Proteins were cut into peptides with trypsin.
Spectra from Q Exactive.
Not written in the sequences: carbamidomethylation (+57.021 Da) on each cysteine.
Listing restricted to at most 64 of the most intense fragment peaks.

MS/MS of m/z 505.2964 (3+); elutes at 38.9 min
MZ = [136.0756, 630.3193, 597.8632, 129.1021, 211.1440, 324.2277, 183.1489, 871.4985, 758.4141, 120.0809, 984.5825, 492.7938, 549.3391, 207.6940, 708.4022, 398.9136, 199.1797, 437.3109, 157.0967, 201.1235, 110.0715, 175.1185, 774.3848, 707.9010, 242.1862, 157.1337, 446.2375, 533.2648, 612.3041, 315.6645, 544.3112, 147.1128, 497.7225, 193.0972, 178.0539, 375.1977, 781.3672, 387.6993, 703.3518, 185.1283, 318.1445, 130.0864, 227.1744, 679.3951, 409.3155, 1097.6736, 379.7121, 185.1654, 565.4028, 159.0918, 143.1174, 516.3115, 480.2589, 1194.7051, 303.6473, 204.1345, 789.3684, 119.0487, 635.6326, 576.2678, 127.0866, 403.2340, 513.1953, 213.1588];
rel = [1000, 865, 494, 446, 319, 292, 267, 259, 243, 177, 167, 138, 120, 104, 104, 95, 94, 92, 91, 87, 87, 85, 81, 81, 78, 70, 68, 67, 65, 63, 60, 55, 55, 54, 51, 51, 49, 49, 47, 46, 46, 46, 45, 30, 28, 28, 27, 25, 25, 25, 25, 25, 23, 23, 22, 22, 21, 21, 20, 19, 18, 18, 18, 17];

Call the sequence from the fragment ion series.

The precursor has m/z 505.2964 and charge 3+, which gives a neutral mass of 1512.867 Da.

The y-ion series, read from the C-terminus, with a start of 19.018 (water plus a proton):
y1 147.1128: +128.0950 = K
y2 204.1345: +57.0217 = G
y(n) 375.1977: +171.0632 = a gap consistent with G + N
y(n) 446.2375: +71.0398 = A
y(n) 533.2648: +87.0273 = S
y(n) 630.3193: +97.0545 = P
y(n) 758.4141: +128.0948 = K
y(n) 871.4985: +113.0844 = L/I
y(n) 984.5825: +113.0840 = L/I
y(n) 1097.6736: +113.0911 = L/I
Gap between the last y ion and the whole peptide (MH+): 416.20 = a stretch that the mass alone does not identify

Result: [416.20 Da]LLLKPSA[171.0632 Da]GK, incomplete where a mass is shown. L stands for leucine or isoleucine, which have the same mass.

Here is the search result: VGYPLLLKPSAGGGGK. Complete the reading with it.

416.20 Da is VGYP, whose residues add up to 416.206.
171.0632 Da is GGG, whose residues add up to 171.064.
Total: 1512.866 Da calculated, 1512.867 Da from the precursor.

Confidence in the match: 0.99
Marked peaks: 147.11 (y1 +K), 204.13 (y2 +G), 375.20 (y5 +GGG), 446.24 (y6 +A), 533.26 (y7 +S), 630.32 (y8 +P), 315.66 (y8++), 758.41 (y9 +K), 379.71 (y9++), 871.50 (y10 +L), 984.58 (y11 +L), 492.79 (y11++), 1097.67 (y12 +L), 549.34 (y12++), 1194.71 (y13 +P), 597.86 (y13++), 398.91 (y13+++), 679.40 (y14++ +Y), 707.90 (y15++ +G), 157.10 (b2 +VG), 130.09 (y1-NH3), 612.30 (y8-H2O), 129.10 (a2), 183.15 (internal PL-CO), 199.18 (internal LL-CO), 211.14 (internal PL), 227.17 (internal LL), 242.19 (internal LK), 318.14 (internal GYP), 324.23 (internal PLL), 437.31 (internal PLLL), 565.40 (internal PLLLK), 136.08 (immonium Y), 708.40 (y15++ M+1)